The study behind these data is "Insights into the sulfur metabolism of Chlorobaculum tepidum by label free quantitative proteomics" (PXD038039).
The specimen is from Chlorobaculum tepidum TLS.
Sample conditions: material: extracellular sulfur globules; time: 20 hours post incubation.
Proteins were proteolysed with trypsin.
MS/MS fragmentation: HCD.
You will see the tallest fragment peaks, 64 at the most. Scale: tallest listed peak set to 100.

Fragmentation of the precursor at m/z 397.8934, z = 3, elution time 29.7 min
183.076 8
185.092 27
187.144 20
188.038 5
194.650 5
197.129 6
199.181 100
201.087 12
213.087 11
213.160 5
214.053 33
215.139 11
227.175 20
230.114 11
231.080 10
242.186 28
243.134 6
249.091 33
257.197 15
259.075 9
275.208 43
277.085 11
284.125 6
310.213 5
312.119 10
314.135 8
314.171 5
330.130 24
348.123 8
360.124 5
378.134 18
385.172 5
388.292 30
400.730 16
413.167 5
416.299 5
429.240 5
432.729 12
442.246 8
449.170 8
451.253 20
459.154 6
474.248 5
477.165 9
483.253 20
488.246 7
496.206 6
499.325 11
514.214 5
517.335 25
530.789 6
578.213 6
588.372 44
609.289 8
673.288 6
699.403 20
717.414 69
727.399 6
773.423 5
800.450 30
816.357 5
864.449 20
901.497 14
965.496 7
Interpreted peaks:
275.208	y2 +KK
388.292	y3 +L
194.650	y3^2
517.335	y4 +E
588.372	y5 +A
717.414	y6 +E
864.449	y7 +M(+15.99)
432.729	y7^2
965.496	y8 +T
483.253	y8^2
227.175	b2 +LL
257.197	y2-H2O
499.325	y4-H2O
699.403	y6-H2O
800.450	y7-CH4SO
400.730	y7-CH4SO^2
901.497	y8-CH4SO
451.253	y8-CH4SO^2
474.248	y8-H2O^2
530.789	y9-H2O^2
310.213	b3-H2O
199.181	a2
183.076	EA-H2O internal
187.144	LT-CO internal
197.129	LT-H2O internal
201.087	EA internal
215.139	LT internal
231.080	TM(+15.99)-H2O internal
242.186	LK internal
243.134	EL internal
249.091	TM(+15.99) internal
259.075	M(+15.99)E-H2O internal
277.085	M(+15.99)E internal
312.119	EAE-H2O internal
314.171	AEL internal
330.130	EAE internal
348.123	M(+15.99)EA internal
360.124	TM(+15.99)E-H2O internal
378.134	TM(+15.99)E internal
449.170	TM(+15.99)EA internal
477.165	M(+15.99)EAE internal
Peptide candidates:
1. LLTM(+15.99)EAELKK [almost certain, 99%]
Modifications: oxidation on M4
Molecular formula: C52H94N12O17S
Calculated mass: 1190.6581 Da
Matched intensity: 80%
Bonds covered: 7 of 9
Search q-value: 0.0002
Taxon: Chlorobaculum tepidum
Neutral mass: 1190.658 Da
Residues whose order the peaks leave open: none